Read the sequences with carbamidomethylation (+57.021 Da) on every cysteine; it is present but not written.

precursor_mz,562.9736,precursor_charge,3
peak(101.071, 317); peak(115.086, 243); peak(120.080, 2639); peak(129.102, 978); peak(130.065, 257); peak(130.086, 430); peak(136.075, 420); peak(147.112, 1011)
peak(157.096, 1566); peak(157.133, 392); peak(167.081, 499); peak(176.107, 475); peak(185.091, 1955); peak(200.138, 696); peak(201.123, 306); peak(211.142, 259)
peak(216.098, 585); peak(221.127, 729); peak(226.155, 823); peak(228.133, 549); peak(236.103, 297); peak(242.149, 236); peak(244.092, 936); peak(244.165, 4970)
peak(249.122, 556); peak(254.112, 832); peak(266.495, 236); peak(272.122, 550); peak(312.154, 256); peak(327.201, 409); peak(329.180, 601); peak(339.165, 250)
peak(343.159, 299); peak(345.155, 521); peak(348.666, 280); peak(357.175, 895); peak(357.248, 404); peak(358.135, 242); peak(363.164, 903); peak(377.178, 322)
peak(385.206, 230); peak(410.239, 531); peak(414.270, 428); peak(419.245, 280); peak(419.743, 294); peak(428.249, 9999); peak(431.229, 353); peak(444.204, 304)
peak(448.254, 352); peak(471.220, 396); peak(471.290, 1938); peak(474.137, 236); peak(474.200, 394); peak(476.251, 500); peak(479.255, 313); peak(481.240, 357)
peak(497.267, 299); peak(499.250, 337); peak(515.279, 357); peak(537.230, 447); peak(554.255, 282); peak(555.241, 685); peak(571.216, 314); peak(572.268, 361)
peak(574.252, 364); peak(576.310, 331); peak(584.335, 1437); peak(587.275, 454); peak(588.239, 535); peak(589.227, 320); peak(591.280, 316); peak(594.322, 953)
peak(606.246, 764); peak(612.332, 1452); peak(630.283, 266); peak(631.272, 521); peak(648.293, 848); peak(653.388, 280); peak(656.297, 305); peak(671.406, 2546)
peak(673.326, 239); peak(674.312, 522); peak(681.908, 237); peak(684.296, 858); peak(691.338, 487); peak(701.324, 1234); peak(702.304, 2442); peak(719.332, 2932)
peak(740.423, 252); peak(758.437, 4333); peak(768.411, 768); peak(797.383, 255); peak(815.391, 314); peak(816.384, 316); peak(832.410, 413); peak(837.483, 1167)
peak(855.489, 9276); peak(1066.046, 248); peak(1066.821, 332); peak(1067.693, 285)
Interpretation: FTNIDGAIPSSLGGLPK 0.99
Modifications: none; Formula: C76H123N19O24; Monoisotopic mass: 1685.8988 Da; Explained intensity: 77%; Bonds covered: 14 of 16; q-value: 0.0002; From protein: Leucine-rich repeat-containing N-terminal plant-type domain-containing protein (AXG93_3235s1060, A0A176WNX8); Residues: 311-327; Organism: Marchantia polymorpha; Order not shown by the fragments: F1-T2, S11-L12
Ions assigned: F immonium 120.080; y1-H2O 129.102; y1-NH3 130.086; y1 147.112; int. PS-CO 157.096; int. PS-H2O 167.081; int. PS 185.091; int. NI-CO 200.138; int. SL 201.123; int. IP 211.142; int. TN 216.098; a2 221.127; y2-H2O 226.155; int. NI 228.133; int. GAI 242.149; int. DGA 244.092; y2 244.165; b2 249.122; int. PSS-H2O 254.112; int. PSS 272.122; y7-H2O^2+ 327.201; int. TNI 329.180; int. NID 343.159; b3-H2O 345.155; int. IDGA 357.175; y3 357.248; b3 363.164; int. IPSS 385.206; y4 414.270; y9-H2O^2+ 419.245; y9-H2O^2+ iso1 419.743; y9^2+ 428.249; int. TNID 444.204; a4 448.254; y5 471.290; b4 476.251; int. PSSLGG 499.250; b5-NH3 574.252; b5 591.280; b6-H2O 630.283; b6-NH3 631.272; b6 648.293; y7-H2O 653.388; y7 671.406; a7 691.338; b7-H2O 701.324; b7-NH3 702.304; b7 719.332; y8-H2O 740.423; y8 758.437; b8-NH3 815.391; b8 832.410; y9-H2O 837.483; y9 855.489

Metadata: The analysed material came from Marchantia polymorpha. Recorded for this sample: run type: fraction series; material: thallus with rhizoids; pooled conditions: Tak-1, Tak-2, Mpfer-1, Mpmri-1; extract: strong cation exchange fractionation; fraction: SCX fraction 5. The protein sample was treated with trypsin for digestion. Spectra from Q Exactive Plus, fragmentation method HCD.